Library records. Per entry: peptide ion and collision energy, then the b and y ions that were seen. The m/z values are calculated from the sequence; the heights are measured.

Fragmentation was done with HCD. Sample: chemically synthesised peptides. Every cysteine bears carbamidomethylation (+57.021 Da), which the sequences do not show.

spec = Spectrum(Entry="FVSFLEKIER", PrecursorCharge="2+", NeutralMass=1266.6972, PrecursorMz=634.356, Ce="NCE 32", peak_list=[(175.12, 11, "y1"), (247.14, 31, "b2"), (304.16, 5, "y2"), (334.18, 13, "b3"), (394.24, 9, "y6++"), (417.25, 8, "y3"), (467.77, 13, "y7++"), (481.24, 2, "b4"), (511.29, 56, "y8++"), (545.34, 21, "y4"), (560.82, 17, "y9++"), (674.38, 35, "y5"), (787.47, 33, "y6"), (934.54, 19, "y7"), (1021.57, 100, "y8"), (1093.59, 1, "b9"), (1120.64, 4, "y9")])

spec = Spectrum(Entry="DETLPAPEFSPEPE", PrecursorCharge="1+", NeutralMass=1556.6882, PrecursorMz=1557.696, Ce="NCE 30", peak_list=[(245.11, 100, "y2"), (346.12, 19, "b3"), (471.21, 53, "y4"), (556.26, 9, "b5"), (558.24, 38, "y5"), (931.40, 85, "y8"), (1002.44, 7, "y9"), (1087.49, 6, "b10"), (1099.49, 60, "y10"), (1212.58, 9, "y11")])

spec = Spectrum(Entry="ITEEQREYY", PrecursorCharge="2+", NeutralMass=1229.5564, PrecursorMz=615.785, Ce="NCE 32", peak_list=[(182.08, 19, "y1"), (215.14, 24, "b2"), (344.18, 1, "b3"), (345.14, 6, "y2"), (443.72, 2, "b7++"), (473.22, 1, "b4"), (525.25, 3, "b8++"), (559.24, 1, "y8++"), (630.29, 12, "y4"), (757.38, 5, "b6"), (758.35, 42, "y5"), (886.43, 16, "b7"), (887.39, 54, "y6"), (1016.43, 100, "y7"), (1049.49, 7, "b8"), (1117.48, 85, "y8")])

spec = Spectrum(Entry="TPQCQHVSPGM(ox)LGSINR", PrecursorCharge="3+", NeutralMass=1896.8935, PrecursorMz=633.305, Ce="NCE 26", peak_list=[(175.12, 3, "y1"), (199.11, 11, "b2"), (376.66, 22, "b6++"), (402.25, 3, "y3"), (403.71, 3, "y7++"), (426.20, 22, "b7++"), (469.71, 41, "b8++"), (480.75, 100, "y9++"), (489.28, 8, "y4"), (518.24, 3, "b9++"), (524.27, 30, "y10++"), (546.30, 51, "y5"), (546.75, 8, "b10++"), (615.26, 3, "b5"), (620.27, 22, "b11++"), (642.33, 5, "y12++"), (659.38, 27, "y6"), (676.81, 8, "b12++"), (752.31, 14, "b6"), (786.37, 16, "y14++"), (806.42, 5, "y7"), (850.40, 14, "y15++"), (851.38, 19, "b7"), (863.44, 11, "y8"), (898.93, 5, "y16++"), (938.41, 27, "b8"), (960.49, 30, "y9"), (1047.53, 19, "y10")])

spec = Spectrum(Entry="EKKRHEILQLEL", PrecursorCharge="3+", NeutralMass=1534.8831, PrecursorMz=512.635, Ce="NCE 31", peak_list=[(132.10, 45, "y1"), (261.14, 3, "y2"), (374.23, 2, "y3"), (461.27, 7, "b7++"), (517.81, 23, "b8++"), (542.34, 1, "b4"), (581.84, 100, "b9++"), (615.37, 5, "y5"), (638.38, 84, "b10++"), (702.90, 55, "b11++"), (808.44, 2, "b6"), (921.53, 3, "b7"), (1034.61, 4, "b8"), (1162.67, 2, "b9")])

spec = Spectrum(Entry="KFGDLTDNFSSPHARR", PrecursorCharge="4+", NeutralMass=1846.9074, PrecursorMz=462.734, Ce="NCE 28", peak_list=[(175.12, 11, "y1"), (270.16, 2, "y4++"), (276.17, 2, "b2"), (318.69, 12, "y5++"), (319.84, 2, "y8+++"), (331.68, 4, "b6++"), (362.20, 24, "y6++"), (405.72, 100, "y7++"), (448.22, 30, "b4"), (479.25, 53, "y8++"), (519.75, 4, "b9++"), (536.28, 63, "y9++"), (561.30, 35, "b5"), (593.79, 52, "y10++"), (636.37, 1, "y5"), (662.35, 11, "b6"), (777.38, 12, "b7"), (891.42, 10, "b8")])

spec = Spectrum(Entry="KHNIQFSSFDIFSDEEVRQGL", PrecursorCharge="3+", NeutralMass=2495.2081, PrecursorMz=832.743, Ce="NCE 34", peak_list=[(132.10, 11, "y1"), (189.12, 6, "y2"), (247.15, 2, "b4++"), (266.16, 17, "b2"), (311.18, 2, "b5++"), (317.18, 6, "y3"), (380.20, 12, "b3"), (384.71, 6, "b6++"), (428.23, 7, "b7++"), (471.74, 7, "b8++"), (473.28, 53, "y4"), (493.29, 21, "b4"), (545.28, 7, "b9++"), (572.35, 55, "y5"), (602.79, 92, "b10++"), (621.35, 22, "b5"), (659.33, 15, "b11++"), (701.39, 35, "y6"), (732.87, 4, "b12++"), (768.42, 19, "b6"), (830.44, 51, "y7"), (855.45, 13, "b7"), (942.48, 13, "b8"), (945.46, 45, "y8"), (1032.50, 100, "y9"), (1089.55, 7, "b9"), (1179.56, 59, "y10"), (1204.57, 37, "b10"), (1292.65, 6, "y11"), (1317.66, 12, "b11"), (1407.68, 2, "y12")])

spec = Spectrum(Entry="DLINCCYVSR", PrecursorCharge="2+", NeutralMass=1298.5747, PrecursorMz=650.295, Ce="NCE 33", peak_list=[(175.12, 9, "y1"), (229.12, 47, "b2"), (262.15, 18, "y2"), (342.20, 6, "b3"), (361.22, 10, "y3"), (422.68, 6, "y6++"), (456.25, 3, "b4"), (479.70, 5, "y7++"), (524.28, 12, "y4"), (536.24, 1, "y8++"), (616.28, 1, "b5"), (684.31, 23, "y5"), (844.34, 38, "y6"), (958.39, 100, "y7"), (1071.47, 22, "y8")])

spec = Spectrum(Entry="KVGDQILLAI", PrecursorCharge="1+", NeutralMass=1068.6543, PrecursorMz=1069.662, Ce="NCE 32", peak_list=[(203.14, 3, "y2"), (228.17, 3, "b2"), (285.19, 4, "b3"), (400.22, 25, "b4"), (528.28, 22, "b5"), (641.36, 85, "b6"), (670.45, 3, "y6"), (754.45, 100, "b7"), (867.53, 87, "b8"), (938.57, 56, "b9")])

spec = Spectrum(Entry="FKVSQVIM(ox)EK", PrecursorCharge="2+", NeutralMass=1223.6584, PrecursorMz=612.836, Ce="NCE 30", peak_list=[(147.11, 11, "y1"), (276.17, 66, "b2"), (375.24, 40, "b3"), (423.19, 22, "y3"), (462.27, 4, "b4"), (536.27, 18, "y4"), (539.30, 35, "y9++"), (590.33, 4, "b5"), (635.34, 13, "y5"), (689.40, 5, "b6"), (763.40, 9, "y6"), (802.48, 6, "b7"), (850.43, 73, "y7"), (949.52, 100, "b8"), (1078.56, 3, "b9")])

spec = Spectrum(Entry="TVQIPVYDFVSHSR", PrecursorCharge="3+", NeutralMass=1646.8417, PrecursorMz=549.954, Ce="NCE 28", peak_list=[(201.12, 16, "b2"), (262.15, 2, "y2"), (329.18, 19, "b3"), (366.69, 2, "y6++"), (399.21, 2, "y3"), (442.27, 3, "b4"), (486.24, 9, "y4"), (505.74, 7, "y8++"), (555.27, 3, "y9++"), (585.31, 4, "y5"), (603.80, 100, "y10++"), (660.34, 19, "y11++"), (724.37, 9, "y12++"), (732.38, 7, "y6"), (847.41, 8, "y7"), (1010.47, 17, "y8"), (1109.54, 3, "y9"), (1206.59, 25, "y10")])

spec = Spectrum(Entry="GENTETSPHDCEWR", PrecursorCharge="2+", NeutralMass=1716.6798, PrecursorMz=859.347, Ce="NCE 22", peak_list=[(175.12, 17, "y1"), (361.20, 22, "y2"), (402.16, 14, "b4"), (531.20, 15, "b5"), (632.25, 13, "b6"), (650.27, 14, "y4"), (709.29, 16, "y11++"), (719.28, 16, "b7"), (765.30, 15, "y5"), (766.32, 34, "y12++"), (953.40, 10, "b9"), (999.41, 100, "y7"), (1068.42, 18, "b10"), (1086.44, 41, "y8"), (1187.49, 53, "y9"), (1316.53, 10, "y10"), (1357.50, 29, "b12"), (1543.58, 14, "b13")])

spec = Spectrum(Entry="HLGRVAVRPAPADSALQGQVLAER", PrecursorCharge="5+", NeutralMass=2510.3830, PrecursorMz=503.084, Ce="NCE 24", peak_list=[(175.12, 4, "y1"), (244.65, 7, "y4++"), (294.18, 4, "y5++"), (304.16, 6, "y2"), (358.21, 2, "y6++"), (375.20, 36, "y3"), (386.72, 3, "y7++"), (447.59, 3, "b13+++"), (450.75, 6, "y8++"), (476.60, 28, "b14+++"), (488.28, 84, "y4"), (500.28, 94, "b15+++"), (507.29, 8, "y9++"), (529.32, 2, "b10++"), (537.97, 25, "b16+++"), (580.66, 27, "b17+++"), (587.35, 51, "y5"), (593.66, 2, "y17+++"), (599.67, 16, "b18+++"), (642.35, 13, "b19+++"), (670.88, 6, "b13++"), (675.38, 3, "b20+++"), (714.40, 23, "b14++"), (715.41, 15, "y6"), (749.92, 100, "b15++"), (772.43, 34, "y7"), (806.46, 26, "b16++"), (870.49, 3, "b17++"), (899.00, 4, "b18++"), (900.49, 5, "y8"), (963.03, 3, "b19++")])